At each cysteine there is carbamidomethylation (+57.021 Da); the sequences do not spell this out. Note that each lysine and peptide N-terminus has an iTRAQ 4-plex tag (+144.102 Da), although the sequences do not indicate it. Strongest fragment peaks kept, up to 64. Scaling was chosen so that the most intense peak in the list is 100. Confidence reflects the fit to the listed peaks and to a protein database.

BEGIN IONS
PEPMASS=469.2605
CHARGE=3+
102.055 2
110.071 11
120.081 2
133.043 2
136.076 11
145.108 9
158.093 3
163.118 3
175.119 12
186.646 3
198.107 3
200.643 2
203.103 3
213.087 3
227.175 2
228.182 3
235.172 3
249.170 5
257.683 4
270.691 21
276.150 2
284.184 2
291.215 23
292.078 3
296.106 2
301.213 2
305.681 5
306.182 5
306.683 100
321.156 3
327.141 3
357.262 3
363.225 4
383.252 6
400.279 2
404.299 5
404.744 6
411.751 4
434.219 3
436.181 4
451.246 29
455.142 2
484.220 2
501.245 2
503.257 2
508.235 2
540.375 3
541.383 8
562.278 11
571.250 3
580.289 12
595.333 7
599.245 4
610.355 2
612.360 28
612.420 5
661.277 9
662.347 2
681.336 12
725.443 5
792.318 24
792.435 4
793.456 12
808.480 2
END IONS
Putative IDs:
#1 RVPDITECK	0.99
Molecular formula: C54[13C]6H104N16[15N]2O18S | Backbone bonds with an ion: 8 of 8 | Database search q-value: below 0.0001 | Protein match: NADH dehydrogenase [ubiquinone] 1 beta subcomplex subunit 10 (Ndufb10, Q9DCS9) | Protein positions: 70-78 | Taxon: Mus musculus
Ions assigned: 102.06: imm(E), 133.04: imm(C(cam)), 145.11: cleaved tag, 200.64: b2++, 213.09: internal PD, 249.17: b3++, 291.22: y1, 301.21: b1, 306.68: b4++, 363.23: b5++, 383.25: b2-NH3, 400.28: b2, 404.74: b6-H2O++, 434.22: y2-NH3, 451.25: y2, 562.28: y3-H2O, 580.29: y3, 595.33: b4-NH3, 612.36: b4, 681.34: y4, 725.44: b5, 808.48: b6-H2O

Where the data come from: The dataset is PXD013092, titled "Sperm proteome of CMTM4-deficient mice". Organism(s): Mus musculus. Digestion: trypsin. Spectra were acquired on Q Exactive.